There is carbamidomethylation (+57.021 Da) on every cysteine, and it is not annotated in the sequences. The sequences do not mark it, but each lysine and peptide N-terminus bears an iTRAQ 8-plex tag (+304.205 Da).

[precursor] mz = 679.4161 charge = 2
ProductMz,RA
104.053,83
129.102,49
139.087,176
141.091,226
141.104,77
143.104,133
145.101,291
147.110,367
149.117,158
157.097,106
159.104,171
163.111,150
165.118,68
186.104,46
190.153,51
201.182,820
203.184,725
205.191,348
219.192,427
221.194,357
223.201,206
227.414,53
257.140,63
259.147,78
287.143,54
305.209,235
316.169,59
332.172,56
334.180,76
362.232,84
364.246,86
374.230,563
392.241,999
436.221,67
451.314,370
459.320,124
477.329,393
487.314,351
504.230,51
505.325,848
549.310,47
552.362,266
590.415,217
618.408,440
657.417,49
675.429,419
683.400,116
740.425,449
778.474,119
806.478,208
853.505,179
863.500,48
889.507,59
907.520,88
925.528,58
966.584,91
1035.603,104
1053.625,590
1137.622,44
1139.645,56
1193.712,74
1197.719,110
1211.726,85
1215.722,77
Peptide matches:
1) SLIGMTK (prob. 99%)
PTMs: only the fixed ones | Theoretical neutral mass: 1356.8260 Da | Precursor error: -6.2 ppm | Explained intensity: 42% | Cleavages seen: 6 of 6 | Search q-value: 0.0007
Annotated peaks: 104.053 -> immonium M; 305.209 -> intact tag; 364.246 -> a1; 392.241 -> b1; 451.314 -> y1; 477.329 -> a2; 487.314 -> b2-H2O; 505.325 -> b2; 552.362 -> y2; 590.415 -> a3; 618.408 -> b3; 657.417 -> b4-H2O; 675.429 -> b4; 683.400 -> y3; 740.425 -> y4; 853.505 -> y5; 889.507 -> b6-H2O; 907.520 -> b6; 966.584 -> y6

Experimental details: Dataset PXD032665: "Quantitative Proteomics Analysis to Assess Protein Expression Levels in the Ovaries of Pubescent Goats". Species of origin: Capra hircus. The sample: strain: Anhui white goat; material: ovary; itraq mix: prepubertal and pubertal ovaries. For digestion, trypsin was used. For these measurements the instrument was Q Exactive HF.